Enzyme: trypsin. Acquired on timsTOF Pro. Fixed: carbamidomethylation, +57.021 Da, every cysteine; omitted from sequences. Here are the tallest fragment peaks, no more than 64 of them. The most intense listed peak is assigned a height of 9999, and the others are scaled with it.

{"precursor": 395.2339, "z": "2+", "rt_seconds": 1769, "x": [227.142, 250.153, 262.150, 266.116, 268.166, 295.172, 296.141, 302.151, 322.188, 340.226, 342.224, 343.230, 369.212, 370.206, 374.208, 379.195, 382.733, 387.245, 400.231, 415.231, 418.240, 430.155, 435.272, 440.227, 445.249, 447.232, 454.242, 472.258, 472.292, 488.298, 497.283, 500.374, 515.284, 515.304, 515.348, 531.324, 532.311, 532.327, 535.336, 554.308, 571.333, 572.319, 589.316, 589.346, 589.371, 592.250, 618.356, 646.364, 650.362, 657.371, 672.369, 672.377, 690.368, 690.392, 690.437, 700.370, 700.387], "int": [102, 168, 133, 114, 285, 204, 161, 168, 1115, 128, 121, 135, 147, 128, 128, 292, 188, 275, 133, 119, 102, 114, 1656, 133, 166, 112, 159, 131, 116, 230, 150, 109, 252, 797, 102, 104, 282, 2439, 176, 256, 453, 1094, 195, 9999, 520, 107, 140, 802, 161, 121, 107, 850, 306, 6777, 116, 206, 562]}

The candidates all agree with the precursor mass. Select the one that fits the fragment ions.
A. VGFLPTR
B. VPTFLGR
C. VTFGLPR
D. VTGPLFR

Answer: D
Ion types: b and y; matched: 1 for A, 2 for B, 3 for C and 6 for D.

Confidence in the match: confident
Peak identities:
  322.19 y2 +FR
  435.27 y3 +L
  532.33 y4 +P
  589.35 y5 +G
  295.17 y5 2+
  690.39 y6 +T
  418.24 y3-NH3
  515.30 y4-NH3
  572.32 y5-NH3
  672.38 y6-H2O
  268.17 int. GPL
  369.21 int. TGPL